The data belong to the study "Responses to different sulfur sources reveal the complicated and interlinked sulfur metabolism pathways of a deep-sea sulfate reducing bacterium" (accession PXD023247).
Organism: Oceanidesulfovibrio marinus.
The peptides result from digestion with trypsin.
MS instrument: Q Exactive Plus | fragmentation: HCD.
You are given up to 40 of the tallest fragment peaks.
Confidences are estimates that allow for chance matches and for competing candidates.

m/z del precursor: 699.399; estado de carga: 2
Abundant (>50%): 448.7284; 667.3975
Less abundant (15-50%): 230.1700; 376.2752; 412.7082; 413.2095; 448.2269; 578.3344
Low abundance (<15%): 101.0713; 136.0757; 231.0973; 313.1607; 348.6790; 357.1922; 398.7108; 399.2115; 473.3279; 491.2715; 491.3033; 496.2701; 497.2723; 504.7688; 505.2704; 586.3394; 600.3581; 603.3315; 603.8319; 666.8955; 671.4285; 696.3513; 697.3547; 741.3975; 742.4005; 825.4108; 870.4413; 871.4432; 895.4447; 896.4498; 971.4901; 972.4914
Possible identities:
1) [+229.1629]-GAM[+15.9949]ALFGEK[+229.1629] [good]
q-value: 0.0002 | Protein: Alanine--tRNA ligase (alaS, A0ABX6NMT4) | Residues: 649-657 | Measured neutral mass: 1396.783 Da | Stretches of unproven order: G1-M3, A4-E8
Annotated peaks:
230.17 → whole tag
376.28 → y1
505.27 → b3
667.40 → parent-CH4SO^2
Probable co-eluting peptide: [+229.1629]-EHEAQALLTEYSDK[+229.1629]/3 at m/z 698.04, with y2 491.30, b2 496.27, y3 578.33, b4 696.35, y4 741.40, y5 870.44, b6 895.44, y6 971.49